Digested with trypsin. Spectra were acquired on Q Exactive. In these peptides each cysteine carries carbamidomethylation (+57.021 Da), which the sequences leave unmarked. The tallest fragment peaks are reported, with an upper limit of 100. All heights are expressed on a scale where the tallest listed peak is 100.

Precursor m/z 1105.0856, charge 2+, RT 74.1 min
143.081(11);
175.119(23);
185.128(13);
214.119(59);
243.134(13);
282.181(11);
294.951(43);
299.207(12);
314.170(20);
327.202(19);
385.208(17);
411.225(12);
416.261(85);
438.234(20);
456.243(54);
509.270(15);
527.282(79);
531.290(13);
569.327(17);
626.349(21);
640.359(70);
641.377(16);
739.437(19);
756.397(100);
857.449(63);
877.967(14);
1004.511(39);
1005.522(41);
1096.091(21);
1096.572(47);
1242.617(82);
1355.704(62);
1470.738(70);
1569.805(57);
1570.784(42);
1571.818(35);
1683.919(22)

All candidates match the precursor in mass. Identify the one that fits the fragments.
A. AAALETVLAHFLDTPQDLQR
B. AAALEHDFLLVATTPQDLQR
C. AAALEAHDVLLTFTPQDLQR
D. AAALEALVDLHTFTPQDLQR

The peptide is AAALEALVDLHTFTPQDLQR (D). The b and y ion matches total 9 for A, 10 for B, 11 for C and 17 for D.

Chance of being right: 99%
Peak annotations:
- 756.397: y6
- 416.261: y3
- 1242.617: y10
- 527.282: b6
- 1470.738: y12
- 640.359: b7
- 857.449: y7
- 1355.704: y11
- 214.119: b3
- 1569.805: y13
- 456.243: b5
- 1096.572: precursor-NH3++
- 1570.784: y13 isotope
- 1005.522: y8 isotope
- 1004.511: y8
- 175.119: y1
- 1096.091: precursor-H2O++
- 314.170: int(ALE)
- 438.234: b5-H2O
- 739.437: b8
- 327.202: b4
- 385.208: int(AALE)
- 509.270: b6-H2O
- 243.134: int(LE)
- 185.128: int(AL)
- 531.290: y4
- 299.207: a4
- 143.081: b2